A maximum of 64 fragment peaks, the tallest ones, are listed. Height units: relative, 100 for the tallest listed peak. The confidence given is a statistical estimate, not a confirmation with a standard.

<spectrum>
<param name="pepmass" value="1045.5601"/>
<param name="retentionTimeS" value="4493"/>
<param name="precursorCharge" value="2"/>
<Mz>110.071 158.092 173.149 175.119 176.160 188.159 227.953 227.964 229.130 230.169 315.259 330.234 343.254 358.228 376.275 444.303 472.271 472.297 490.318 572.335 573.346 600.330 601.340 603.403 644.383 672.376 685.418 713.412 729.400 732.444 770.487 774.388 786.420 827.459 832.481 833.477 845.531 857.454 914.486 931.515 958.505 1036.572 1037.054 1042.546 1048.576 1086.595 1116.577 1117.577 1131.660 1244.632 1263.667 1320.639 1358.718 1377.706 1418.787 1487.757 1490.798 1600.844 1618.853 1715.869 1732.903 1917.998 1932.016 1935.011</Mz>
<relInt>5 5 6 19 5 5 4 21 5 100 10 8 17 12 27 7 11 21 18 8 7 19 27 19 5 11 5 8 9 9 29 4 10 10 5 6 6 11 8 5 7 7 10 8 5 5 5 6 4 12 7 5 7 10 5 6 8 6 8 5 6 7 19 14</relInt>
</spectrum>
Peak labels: 230.17 [cleaved tag]; 770.49 [y7]; 600.33 [b3]; 175.12 [y1]; 358.23 [b1]; 472.27 [b2]; 827.46 [b5]; 1377.71 [y12]; 1037.05 [precursor-NH3++]; 1490.80 [y13]; 713.41 [b4]; 914.49 [b6]; 1618.85 [y14]; 572.34 [a3]; 330.23 [a1]; 1042.55 [b7]; 1263.67 [y11]; 1732.90 [y15]; 1600.84 [y14-H2O]; 1048.58 [y9]; 685.42 [a4]; 158.09 [y1-NH3]; 229.13 [y2-NH3]; 1715.87 [y15-NH3]; 1320.64 [b9]
Peptide: [TMT6plex]-QNQINSQYDNLLALAR
Estimated confidence: confident, 99%
Theoretical neutral mass: 2089.1119 Da
Matched intensity: 46%
Precursor neutral mass: 2089.106 Da

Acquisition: The sample material stems from Drosophila melanogaster. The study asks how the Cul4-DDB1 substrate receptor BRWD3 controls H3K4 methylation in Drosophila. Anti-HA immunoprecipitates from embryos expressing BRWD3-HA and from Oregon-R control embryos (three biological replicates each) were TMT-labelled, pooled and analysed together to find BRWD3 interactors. The sample: material: embryos; time: 18-24 h after egg laying; extract: anti-HA immunoprecipitation; mixed conditions: BRWD3-HA IP and Oregon-R control IP, 3 replicates each. Protease: trypsin. Acquisition details: instrument Orbitrap Fusion, fragmentation HCD.